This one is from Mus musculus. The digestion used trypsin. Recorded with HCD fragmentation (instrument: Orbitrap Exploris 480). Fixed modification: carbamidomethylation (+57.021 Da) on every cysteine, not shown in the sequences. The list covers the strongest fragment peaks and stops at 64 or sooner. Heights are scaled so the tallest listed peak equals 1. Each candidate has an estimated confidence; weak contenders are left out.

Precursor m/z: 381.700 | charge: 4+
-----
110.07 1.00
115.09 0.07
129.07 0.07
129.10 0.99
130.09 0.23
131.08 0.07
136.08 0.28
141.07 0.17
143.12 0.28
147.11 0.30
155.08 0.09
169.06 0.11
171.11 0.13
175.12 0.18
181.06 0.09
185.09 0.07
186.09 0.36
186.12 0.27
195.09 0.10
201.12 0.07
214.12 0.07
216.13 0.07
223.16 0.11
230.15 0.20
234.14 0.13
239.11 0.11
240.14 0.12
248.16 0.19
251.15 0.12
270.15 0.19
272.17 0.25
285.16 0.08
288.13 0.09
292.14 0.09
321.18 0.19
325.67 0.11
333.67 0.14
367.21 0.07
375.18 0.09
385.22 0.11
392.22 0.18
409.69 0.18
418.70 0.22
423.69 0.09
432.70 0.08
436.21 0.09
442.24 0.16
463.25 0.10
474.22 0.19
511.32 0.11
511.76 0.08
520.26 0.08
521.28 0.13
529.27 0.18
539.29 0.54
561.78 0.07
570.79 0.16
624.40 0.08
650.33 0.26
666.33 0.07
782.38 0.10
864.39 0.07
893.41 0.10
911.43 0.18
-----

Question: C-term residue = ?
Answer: K, lysine.

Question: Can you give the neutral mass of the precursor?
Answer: Mass (neutral) 1522.771 Da, computed as (m/z − 1.00728) × 4.

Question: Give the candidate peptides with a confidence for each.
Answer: VANVTKEDQPGHTK, probability 0.99

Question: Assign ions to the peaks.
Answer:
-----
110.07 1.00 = imm(H)
115.09 0.07 = ?
129.07 0.07 = ?
129.10 0.99 = y(1)-H2O
130.09 0.23 = y(1)-NH3
131.08 0.07 = ?
136.08 0.28 = ?
141.07 0.17 = ?
143.12 0.28 = a(2)
147.11 0.30 = y(1)
155.08 0.09 = PG internal
169.06 0.11 = ?
171.11 0.13 = b(2)
175.12 0.18 = ?
181.06 0.09 = ?
185.09 0.07 = ?
186.09 0.36 = AN internal
186.12 0.27 = NV-CO internal
195.09 0.10 = GH internal
201.12 0.07 = VT internal
214.12 0.07 = NV internal
216.13 0.07 = ?
223.16 0.11 = ?
230.15 0.20 = y(2)-H2O
234.14 0.13 = ?
239.11 0.11 = HT internal
240.14 0.12 = ?
248.16 0.19 = y(2)
251.15 0.12 = ?
270.15 0.19 = y(5)++
272.17 0.25 = ?
285.16 0.08 = b(3)
288.13 0.09 = ?
292.14 0.09 = PGH internal
321.18 0.19 = ?
325.67 0.11 = y(6)-NH3++
333.67 0.14 = ?
367.21 0.07 = y(3)-H2O
375.18 0.09 = ?
385.22 0.11 = y(3)
392.22 0.18 = ?
409.69 0.18 = ?
418.70 0.22 = ?
423.69 0.09 = ?
432.70 0.08 = ?
436.21 0.09 = ?
442.24 0.16 = y(4)
463.25 0.10 = ?
474.22 0.19 = ?
511.32 0.11 = ?
511.76 0.08 = y(9)-NH3++
520.26 0.08 = y(9)++
521.28 0.13 = y(5)-H2O
529.27 0.18 = ?
539.29 0.54 = y(5)
561.78 0.07 = b(11)-NH3++
570.79 0.16 = y(10)++
624.40 0.08 = ?
650.33 0.26 = y(6)-NH3
666.33 0.07 = ?
782.38 0.10 = y(7)
864.39 0.07 = ?
893.41 0.10 = y(8)-H2O
911.43 0.18 = y(8)
-----
Looks chimeric with: EKRDDGYEAAASSK, charge 4, m/z 382.43; its peaks: 234.14 (y(2)), 321.18 (y(3)), 392.22 (y(4)), 463.25 (y(5)), 529.27 (b(4)), 864.39 (b(7))